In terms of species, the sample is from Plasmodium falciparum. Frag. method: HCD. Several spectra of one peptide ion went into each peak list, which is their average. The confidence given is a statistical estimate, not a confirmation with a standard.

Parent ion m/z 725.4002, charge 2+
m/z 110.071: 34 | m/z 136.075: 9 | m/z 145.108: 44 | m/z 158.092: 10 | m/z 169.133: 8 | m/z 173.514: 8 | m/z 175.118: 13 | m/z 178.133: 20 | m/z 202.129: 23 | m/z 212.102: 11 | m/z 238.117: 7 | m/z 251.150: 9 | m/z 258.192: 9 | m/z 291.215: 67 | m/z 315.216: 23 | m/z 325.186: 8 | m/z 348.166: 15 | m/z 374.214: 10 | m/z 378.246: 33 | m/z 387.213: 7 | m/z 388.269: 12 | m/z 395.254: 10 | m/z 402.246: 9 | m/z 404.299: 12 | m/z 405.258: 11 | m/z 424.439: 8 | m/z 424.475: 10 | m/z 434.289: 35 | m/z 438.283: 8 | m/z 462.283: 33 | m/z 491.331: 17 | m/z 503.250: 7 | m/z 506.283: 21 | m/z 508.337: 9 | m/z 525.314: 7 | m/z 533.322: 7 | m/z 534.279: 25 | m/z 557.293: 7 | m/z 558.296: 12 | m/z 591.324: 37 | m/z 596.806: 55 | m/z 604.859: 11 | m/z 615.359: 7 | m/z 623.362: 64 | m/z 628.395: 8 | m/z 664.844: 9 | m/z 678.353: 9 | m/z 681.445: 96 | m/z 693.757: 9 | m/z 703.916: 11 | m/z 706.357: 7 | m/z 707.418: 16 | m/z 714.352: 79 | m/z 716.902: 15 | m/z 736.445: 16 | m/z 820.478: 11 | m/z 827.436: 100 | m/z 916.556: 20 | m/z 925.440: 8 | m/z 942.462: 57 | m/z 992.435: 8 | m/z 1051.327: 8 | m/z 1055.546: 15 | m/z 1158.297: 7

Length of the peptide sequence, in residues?
11 residues.

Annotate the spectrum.
imm(H) 110.071
whole tag 145.108
y_1-17 158.092
y_1 175.118
b_1 258.192
internal-LPN 325.186
y_3 374.214
b_2 395.254
b_3 508.337
y_10^2 596.806
b_4 623.362
y_6 714.352
b_5 736.445
y_7 827.436
y_8-17 925.440
y_8 942.462
y_9 1055.546

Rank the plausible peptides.
[+144.1021]-IHIDLPNEQAR
Confidence: 99%

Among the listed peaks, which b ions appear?
b1, b2, b3, b4 and b5.

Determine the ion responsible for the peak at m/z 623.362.
Peak m/z 623.362 -> b_4: the first 4 residues (IHID), charge 1+.